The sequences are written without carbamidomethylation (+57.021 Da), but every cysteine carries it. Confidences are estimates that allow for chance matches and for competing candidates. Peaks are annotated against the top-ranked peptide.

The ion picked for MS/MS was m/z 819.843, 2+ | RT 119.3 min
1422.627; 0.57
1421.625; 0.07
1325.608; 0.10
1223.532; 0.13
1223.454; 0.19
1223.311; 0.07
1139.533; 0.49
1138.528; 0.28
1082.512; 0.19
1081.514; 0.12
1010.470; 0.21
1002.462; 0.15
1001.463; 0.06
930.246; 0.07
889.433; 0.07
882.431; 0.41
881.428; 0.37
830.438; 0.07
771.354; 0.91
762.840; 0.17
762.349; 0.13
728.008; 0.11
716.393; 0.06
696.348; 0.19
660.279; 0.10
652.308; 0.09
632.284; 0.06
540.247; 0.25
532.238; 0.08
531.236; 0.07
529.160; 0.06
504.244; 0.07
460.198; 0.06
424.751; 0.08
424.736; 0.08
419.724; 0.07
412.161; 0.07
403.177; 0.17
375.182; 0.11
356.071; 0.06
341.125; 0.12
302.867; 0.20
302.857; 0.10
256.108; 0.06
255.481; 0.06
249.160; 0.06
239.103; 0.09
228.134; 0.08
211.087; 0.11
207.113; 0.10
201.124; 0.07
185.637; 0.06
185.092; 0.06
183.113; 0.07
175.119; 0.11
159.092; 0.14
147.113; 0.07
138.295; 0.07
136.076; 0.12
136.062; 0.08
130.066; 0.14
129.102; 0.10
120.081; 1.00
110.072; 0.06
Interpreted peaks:
F immonium: 120.08
Y immonium: 136.08
W immonium: 159.09
y2: 239.10
b3-H3PO4: 403.18
b4-H3PO4: 460.20
b5-H3PO4: 531.24
y5: 540.25
b6-H3PO4: 660.28
y6: 696.35
y8: 881.43
y8 13C: 882.43
b9-H3PO4: 1001.46
y9: 1010.47
y10: 1081.51
y11: 1138.53
Likeliest peptide: FS[+79.9663]WGAEGQRPGFGY (confidence 0.99)
Modified residues: phosphorylation on S2
Share of listed intensity explained: 37%
Bond coverage: 7 of 13
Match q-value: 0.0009
Measured neutral mass: 1637.671 Da
Peptide ends: one end was not made by the enzyme
Residues the ladder does not order: F1-W3, G7-Q8, P10-F12, G13-Y14

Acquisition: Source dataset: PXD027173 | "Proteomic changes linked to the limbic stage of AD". The sample under study is from Homo sapiens. enzyme=trypsin. These are HCD spectra acquired on Q Exactive HF.